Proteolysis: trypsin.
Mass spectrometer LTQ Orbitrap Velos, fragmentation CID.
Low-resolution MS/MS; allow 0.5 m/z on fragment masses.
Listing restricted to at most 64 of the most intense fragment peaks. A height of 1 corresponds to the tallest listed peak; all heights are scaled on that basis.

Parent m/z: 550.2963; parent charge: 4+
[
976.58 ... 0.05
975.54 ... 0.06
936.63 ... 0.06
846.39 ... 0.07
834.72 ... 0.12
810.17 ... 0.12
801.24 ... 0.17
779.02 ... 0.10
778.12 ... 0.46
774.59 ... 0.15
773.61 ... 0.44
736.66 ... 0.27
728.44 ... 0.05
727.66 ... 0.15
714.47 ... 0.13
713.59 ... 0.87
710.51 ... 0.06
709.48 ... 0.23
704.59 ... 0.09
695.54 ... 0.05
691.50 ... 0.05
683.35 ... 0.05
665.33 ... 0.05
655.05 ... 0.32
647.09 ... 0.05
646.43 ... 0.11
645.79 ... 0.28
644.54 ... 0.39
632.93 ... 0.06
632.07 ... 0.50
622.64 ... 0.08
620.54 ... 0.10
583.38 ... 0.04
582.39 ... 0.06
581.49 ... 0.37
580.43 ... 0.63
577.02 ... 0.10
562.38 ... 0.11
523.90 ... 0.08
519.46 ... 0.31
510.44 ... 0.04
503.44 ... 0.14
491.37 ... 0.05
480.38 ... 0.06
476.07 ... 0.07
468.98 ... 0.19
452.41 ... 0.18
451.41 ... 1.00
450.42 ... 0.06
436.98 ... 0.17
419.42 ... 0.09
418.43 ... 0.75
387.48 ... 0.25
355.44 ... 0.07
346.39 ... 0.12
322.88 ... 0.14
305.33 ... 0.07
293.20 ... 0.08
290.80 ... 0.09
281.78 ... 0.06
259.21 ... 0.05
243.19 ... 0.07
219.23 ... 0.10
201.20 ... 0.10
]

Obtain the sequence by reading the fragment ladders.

The uncharged mass of the precursor at m/z 550.2963 (4+) is 2197.156 Da.

Reading from the C-terminal end, the y series starts at water plus a proton (19.018):
y1 451.41: +432.39 = K(+304.21)
y2 580.43: +129.02 = E
y3 709.48: +129.05 = E
Taking the last y ion from MH+ leaves 1488.68 = a stretch of undetermined residues

Series: b; read from: N-terminus; start: a proton (1.007):
b1 418.43: +417.42 = L/I with the terminal +304.21
b3 644.54: +226.11 = tentatively E + P, or L/I + L/I, order unknown
b4 773.61: +129.07 = E
b5 936.63: +163.02 = Y

From b 936.63, y 709.48 and the neutral mass: 553.06 = a stretch of undetermined residues

So far the sequence reads (+304.21)-L{226.11}EY{553.06}EEK(+304.21), with masses in place of the unread parts. Leu and Ile weigh the same, so both are written L.

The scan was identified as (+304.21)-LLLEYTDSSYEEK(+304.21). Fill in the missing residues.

Gap 226.11 -> LL (226.168)
Gap 553.06 -> TDSSY (553.202)
The whole peptide comes to 2197.162 Da, against 2197.156 measured.

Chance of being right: 99%
Peak identities: y1 at 451.41, y9 2+ at 713.59, b1 at 418.43, y2 at 580.43, y8 2+ at 632.07, y10 2+ at 778.12, b4 at 773.61, b3 at 644.54, b9-H2O 2+ at 655.05, b6 2+ at 519.46, b10-H2O 2+ at 736.66, b4 2+ at 387.48, y3 at 709.48, b5 2+ at 468.98, y1 isotope at 452.41, y4 2+ at 436.98, b4 isotope at 774.59, a2 at 503.44, y11 2+ at 834.72, b11 2+ at 810.17, y2-H2O at 562.38, b8 2+ at 620.54, b7 2+ at 577.02, b1 isotope at 419.42, y9-H2O 2+ at 704.59, y2 2+ at 290.80, y6 2+ at 523.90, y3 2+ at 355.44, b5 at 936.63, y5 2+ at 480.38, y3 isotope at 710.51, y3-H2O at 691.50, b6-H2O 2+ at 510.44